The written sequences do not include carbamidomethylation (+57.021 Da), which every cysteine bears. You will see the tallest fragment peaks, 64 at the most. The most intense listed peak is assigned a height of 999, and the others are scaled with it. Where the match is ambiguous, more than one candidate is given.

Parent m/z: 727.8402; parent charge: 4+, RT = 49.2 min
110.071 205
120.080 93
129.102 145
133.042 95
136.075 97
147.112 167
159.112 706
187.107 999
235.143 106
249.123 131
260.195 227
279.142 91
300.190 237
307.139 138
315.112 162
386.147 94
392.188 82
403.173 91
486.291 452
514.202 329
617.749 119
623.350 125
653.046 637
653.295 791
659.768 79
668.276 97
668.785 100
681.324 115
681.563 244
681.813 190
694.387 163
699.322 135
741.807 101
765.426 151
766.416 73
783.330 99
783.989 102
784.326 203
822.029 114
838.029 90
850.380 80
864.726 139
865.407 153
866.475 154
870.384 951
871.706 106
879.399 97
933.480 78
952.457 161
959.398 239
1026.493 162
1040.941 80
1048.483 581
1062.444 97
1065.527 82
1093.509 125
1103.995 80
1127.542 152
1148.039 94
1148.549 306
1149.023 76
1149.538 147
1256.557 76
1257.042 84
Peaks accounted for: 110.071 H immonium, 120.080 F immonium, 129.102 y1-H2O, 133.042 C(cam) immonium, 147.112 y1, 159.112 a2, 187.107 b2, 249.123 internal TF, 260.195 y2, 300.190 b3, 315.112 internal PGC, 386.147 internal PGCA, 486.291 y4, 514.202 internal PGCAQ, 623.350 y5, 653.046 y23++++, 653.295 y23++++ iso1, 694.387 y6, 699.322 y18+++, 765.426 y7, 838.029 y22+++, 866.475 y8, 870.384 y23+++, 1026.493 y9, 1048.483 y18++, 1103.995 y19-NH3++, 1127.542 y10, 1148.039 y20++, 1256.557 y22++
Candidate sequences:
#1 SVLPGCAQPWNHGETFTCTAAHPELK	almost certain
Modifications: only the fixed ones; Formula: C127H190N36O39S2; Mass error: -4.0 ppm; Backbone bonds with an ion: 14 of 25; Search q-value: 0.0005; Stretches of unproven order: S1-V2, G5-C6, A7-Q8, P9-F16, P23-E24

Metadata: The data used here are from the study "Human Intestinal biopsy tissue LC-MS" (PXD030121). Taxon: Homo sapiens. Sample conditions: material: colon biopsy tissue; clinical group: severe ulcerative colitis; treatment: none (no infliximab history). The peptides result from digestion with trypsin. The peptide ions were fragmented by HCD; the mass spectrometer was Orbitrap Exploris 480.